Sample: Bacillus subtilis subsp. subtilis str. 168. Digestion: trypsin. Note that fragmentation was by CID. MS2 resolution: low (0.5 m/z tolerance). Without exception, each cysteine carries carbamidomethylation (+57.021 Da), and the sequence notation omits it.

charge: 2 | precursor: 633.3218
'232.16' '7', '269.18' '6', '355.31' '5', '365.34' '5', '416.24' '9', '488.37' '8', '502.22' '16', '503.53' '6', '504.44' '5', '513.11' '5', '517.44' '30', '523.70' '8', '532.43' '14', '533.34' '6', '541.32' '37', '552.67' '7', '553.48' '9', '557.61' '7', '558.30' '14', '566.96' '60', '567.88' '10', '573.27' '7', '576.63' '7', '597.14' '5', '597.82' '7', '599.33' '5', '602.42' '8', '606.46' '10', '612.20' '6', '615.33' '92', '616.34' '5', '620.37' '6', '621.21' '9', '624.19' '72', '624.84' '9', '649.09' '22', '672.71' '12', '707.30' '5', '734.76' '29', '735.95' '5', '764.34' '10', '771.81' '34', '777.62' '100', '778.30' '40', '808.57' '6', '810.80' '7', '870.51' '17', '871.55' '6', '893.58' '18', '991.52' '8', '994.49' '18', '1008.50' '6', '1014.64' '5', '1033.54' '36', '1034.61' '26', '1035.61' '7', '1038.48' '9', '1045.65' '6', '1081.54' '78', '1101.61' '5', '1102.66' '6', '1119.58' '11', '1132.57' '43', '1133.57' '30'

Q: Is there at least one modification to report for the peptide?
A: No, none to report.

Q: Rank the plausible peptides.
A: AISTDEFNLQK
Reliability: confident

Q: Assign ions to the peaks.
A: b4-H2O 355.31, b5 488.37, y4 502.22, y9-H2O++ 532.43, y9++ 541.32, y10++ 597.82, b6-H2O 599.33, precursor-H2O++ 624.19, b7 764.34, y6 778.30, y7 893.58, b9 991.52, y8 994.49, y9 1081.54, b10-H2O 1101.61, b10 1119.58